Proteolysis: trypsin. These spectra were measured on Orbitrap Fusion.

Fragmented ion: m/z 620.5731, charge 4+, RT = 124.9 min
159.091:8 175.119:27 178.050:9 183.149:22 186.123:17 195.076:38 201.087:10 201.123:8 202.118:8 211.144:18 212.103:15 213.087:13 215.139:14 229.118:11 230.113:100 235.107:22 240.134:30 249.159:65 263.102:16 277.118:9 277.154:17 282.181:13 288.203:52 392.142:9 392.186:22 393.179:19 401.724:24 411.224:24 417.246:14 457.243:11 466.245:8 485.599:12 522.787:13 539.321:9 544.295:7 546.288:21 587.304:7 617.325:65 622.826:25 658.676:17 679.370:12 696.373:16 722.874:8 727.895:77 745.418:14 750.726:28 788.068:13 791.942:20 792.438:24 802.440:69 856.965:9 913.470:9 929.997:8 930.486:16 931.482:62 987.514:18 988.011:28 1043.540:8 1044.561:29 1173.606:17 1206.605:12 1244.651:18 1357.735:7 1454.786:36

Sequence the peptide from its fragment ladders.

A precursor at m/z 620.5731 with charge 4+ means a neutral mass of 2478.263 Da.

From a start of water plus a proton (19.018), the y ions read from the C-terminal end:
y1 175.119: +156.101 = R
y2 288.203: +113.084 = L/I
y3 417.246: +129.043 = E
y4 546.288: +129.042 = E
y5 617.325: +71.037 = A
y6 745.418: +128.093 = K
y7 802.440: +57.022 = G
y8 931.482: +129.042 = E
y9 1044.561: +113.079 = L/I
y10 1173.606: +129.045 = E
y11 1244.651: +71.045 = A
y12 1357.735: +113.084 = L/I
y13 1454.786: +97.051 = P
Spacing between the final y ion and MH+: 1024.48 = residues left unassigned

b series read N-terminus first; origin at a proton (1.007):
b2 230.113: +229.106 = perhaps Q + T (order unknown)
b3 393.179: +163.066 = Y

Given the precursor mass, the b ion at 393.179 and the y ion at 1454.786 break bonds that are 632.31 apart: residues left unassigned

That gives [gap 229.106]Y[gap 632.31]PLAELEGKAEELR; these steps do not settle the rest. Each L may be isoleucine.

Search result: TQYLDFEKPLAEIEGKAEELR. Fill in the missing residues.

TQ accounts for the 229.106 gap (calc. 229.106).
LDFEK accounts for the 632.31 gap (calc. 632.317).
Calculated mass 2478.264 Da; observed 2478.263 Da.

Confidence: 0.99
Annotated peaks:
m/z 175.119: y1
m/z 183.149: internal PL-CO
m/z 186.123: internal GK
m/z 201.087: internal AE
m/z 201.123: internal LD-CO
m/z 202.118: a2
m/z 211.144: internal PL
m/z 212.103: b2-H2O
m/z 213.087: b2-NH3
m/z 229.118: internal LD
m/z 230.113: b2
m/z 235.107: internal DF-CO
m/z 249.159: internal YL-CO
m/z 263.102: internal DF
m/z 277.118: internal FE
m/z 277.154: internal YL
m/z 282.181: internal PLA
m/z 288.203: y2
m/z 392.142: internal DFE
m/z 393.179: b3
m/z 401.724: y7^2
m/z 411.224: internal PLAE
m/z 417.246: y3
m/z 457.243: y8-H2O^2
m/z 466.245: y8^2
m/z 485.599: y13^3
m/z 522.787: y9^2
m/z 546.288: y4
m/z 587.304: y10^2
m/z 617.325: y5
m/z 622.826: y11^2
m/z 658.676: y17^3
m/z 679.370: y12^2
m/z 696.373: y18^3
m/z 727.895: y13^2
m/z 745.418: y6
m/z 750.726: y19^3
m/z 791.942: y14^2
m/z 792.438: y14^2+i
m/z 802.440: y7
m/z 913.470: y8-H2O
m/z 929.997: y16^2
m/z 931.482: y8
m/z 987.514: y17^2
m/z 988.011: y17^2+i
m/z 1044.561: y9
m/z 1173.606: y10
m/z 1244.651: y11
m/z 1357.735: y12
m/z 1454.786: y13